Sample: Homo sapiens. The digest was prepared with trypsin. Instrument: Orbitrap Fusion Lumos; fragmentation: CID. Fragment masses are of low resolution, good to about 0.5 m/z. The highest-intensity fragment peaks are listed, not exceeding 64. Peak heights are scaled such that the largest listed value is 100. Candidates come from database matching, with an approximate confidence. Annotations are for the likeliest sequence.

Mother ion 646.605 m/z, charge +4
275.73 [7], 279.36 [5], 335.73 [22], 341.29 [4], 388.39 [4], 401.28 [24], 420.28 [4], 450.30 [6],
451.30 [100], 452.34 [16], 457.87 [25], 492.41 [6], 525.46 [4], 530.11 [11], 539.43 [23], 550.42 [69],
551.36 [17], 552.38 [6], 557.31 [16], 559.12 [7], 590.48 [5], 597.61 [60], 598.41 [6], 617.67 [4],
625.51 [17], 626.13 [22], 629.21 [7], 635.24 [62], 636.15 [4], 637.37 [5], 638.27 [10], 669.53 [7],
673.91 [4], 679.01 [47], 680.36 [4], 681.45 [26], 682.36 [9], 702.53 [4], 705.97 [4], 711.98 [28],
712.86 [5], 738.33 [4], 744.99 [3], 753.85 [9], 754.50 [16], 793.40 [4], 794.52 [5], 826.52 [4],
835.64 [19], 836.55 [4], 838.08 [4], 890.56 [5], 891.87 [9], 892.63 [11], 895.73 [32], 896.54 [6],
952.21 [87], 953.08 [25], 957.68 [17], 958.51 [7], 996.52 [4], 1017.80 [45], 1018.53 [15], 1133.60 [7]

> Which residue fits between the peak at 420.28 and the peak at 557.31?
A residue mass of 137.06, that of histidine (H), matches the observed gap of 137.03.

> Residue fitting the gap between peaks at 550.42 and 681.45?
Gap of 131.03 observed, consistent with residue mass 131.04 for methionine (M).

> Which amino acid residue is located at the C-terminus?
K = lysine.

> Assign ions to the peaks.
451.30 (y1); 550.42 (y2); 275.73 (y2++); 681.45 (y3); 341.29 (y3++); 996.52 (y6); 753.85 (y10++); 835.64 (y11++); 891.87 (y12++); 957.68 (y13++); 420.28 (b1); 557.31 (b2); 279.36 (b2++); 335.73 (b3++); 401.28 (b4++); 457.87 (b5++); 669.53 (b8++); 530.11 (b10+++); 838.08 (b11++); 895.73 (b12++); 597.61 (b12+++); 952.21 (b13++); 635.24 (b13+++); 1017.80 (b14++); 679.01 (b14+++); 711.98 (b15+++); 539.43 (b6++ or b2-H2O); 452.34 (y1 isotope); 551.36 (y2 isotope); 682.36 (y3 isotope)

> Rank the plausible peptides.
  [+304.2071]-DHLMLYPYHLSDIMVK[+304.2071] (0.99)

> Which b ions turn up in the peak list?
b1, b2, b3, b4, b5, b8, b10, b11, b12, b13, b14 and b15.